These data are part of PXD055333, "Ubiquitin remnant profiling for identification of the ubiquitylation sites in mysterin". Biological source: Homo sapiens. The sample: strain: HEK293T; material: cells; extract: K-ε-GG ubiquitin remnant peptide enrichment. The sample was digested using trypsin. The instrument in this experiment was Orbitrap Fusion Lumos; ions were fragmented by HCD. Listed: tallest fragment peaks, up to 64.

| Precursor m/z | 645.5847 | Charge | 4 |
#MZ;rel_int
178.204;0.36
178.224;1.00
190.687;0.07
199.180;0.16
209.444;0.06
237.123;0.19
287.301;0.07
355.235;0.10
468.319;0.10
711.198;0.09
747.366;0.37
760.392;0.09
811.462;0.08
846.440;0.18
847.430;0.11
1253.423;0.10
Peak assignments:
747.366 → y8+
846.440 → y9+ +V
355.235 → b3+ +IIQ
468.319 → b4+ +L
811.462 → b7+ +LDD
199.180 → a2+
Proposed peptide: IIQLLDDYPK(gg)C(cam)FIVGADNVGSK
ID confidence: 60%
Neutral mass: 2578.310 Da